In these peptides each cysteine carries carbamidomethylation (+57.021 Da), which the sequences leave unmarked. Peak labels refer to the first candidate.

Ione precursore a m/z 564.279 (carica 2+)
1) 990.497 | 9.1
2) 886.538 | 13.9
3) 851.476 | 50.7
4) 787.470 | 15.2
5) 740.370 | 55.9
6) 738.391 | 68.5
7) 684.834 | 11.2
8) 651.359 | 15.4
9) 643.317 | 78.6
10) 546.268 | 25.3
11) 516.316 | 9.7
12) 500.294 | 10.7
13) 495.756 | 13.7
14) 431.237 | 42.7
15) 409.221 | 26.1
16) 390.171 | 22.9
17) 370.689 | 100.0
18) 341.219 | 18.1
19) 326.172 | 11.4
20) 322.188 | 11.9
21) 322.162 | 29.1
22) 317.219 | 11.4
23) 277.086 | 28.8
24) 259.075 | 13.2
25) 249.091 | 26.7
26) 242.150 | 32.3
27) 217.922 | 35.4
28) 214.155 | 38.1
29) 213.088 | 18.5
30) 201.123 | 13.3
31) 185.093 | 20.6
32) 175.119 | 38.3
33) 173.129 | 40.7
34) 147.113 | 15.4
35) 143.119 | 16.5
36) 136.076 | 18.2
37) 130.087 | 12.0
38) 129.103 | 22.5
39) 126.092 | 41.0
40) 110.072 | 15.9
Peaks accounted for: y(1) at 175.119; b(2)-CH4SO at 213.088; a(2) at 249.091; b(2)-H2O at 259.075; b(2) at 277.086; y(2) at 322.188; b(3)-CH4SO at 326.172; b(3) at 390.171; y(3) at 409.221; y(4) at 651.359; y(5) at 738.391; y(6) at 851.476
Peptide candidates:
* M(+15.99)ELSK(+114.04)SFR (prob. 0.99)
Elemental formula: C47H78N14O16S
Share of listed intensity explained: 30%
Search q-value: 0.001
From protein: C1GALT1-specific chaperone 1 (C1GALT1C1, Q96EU7)
Organism: Homo sapiens
Measured neutral mass: 1126.543 Da

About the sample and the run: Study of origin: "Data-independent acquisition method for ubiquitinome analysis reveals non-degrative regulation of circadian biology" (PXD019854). The sample material stems from Homo sapiens. Conditions of this sample: strain: U2OS; material: cells; treatment: MG132 (proteasome inhibitor); dose: 10 µM; time: 4 h; medium: DMEM with 10% fetal bovine serum; extract: diGly (K-ε-GG) antibody enrichment; fraction: pool P1. Enzyme: trypsin. Recorded with HCD fragmentation (instrument: Q Exactive).